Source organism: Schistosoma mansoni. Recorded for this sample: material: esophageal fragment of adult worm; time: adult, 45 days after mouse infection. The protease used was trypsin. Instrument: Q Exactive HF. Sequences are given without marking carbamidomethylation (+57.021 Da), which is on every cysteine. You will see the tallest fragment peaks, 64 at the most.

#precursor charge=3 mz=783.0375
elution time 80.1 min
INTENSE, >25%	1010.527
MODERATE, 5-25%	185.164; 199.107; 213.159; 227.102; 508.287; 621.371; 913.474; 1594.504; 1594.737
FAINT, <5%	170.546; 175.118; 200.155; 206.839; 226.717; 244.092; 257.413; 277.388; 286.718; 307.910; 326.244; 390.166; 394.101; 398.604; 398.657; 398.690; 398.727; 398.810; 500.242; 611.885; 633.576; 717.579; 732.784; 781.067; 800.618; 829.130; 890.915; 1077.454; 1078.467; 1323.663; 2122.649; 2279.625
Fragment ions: y1 at 175.118; y4 at 508.287; y5 at 621.371; y7 at 913.474; y8 at 1010.527; b2 at 213.159; b3 at 326.244; b9 at 1077.454; a2 at 185.164; int PE-28 at 199.107; int PE at 227.102; int PEY at 390.166
Sequence: VLIMDTCEDM(ox)IPEYLSFVR
Est. probability: 85%
Other possibilities: none close
Modifications: oxidation on M10 | Chemical formula: C103H163N23O33S3 | Mass error: -1.7 ppm | Matched intensity: 72% | Bond coverage: 8 of 18 | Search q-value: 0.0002 | Observed mass: 2346.091 Da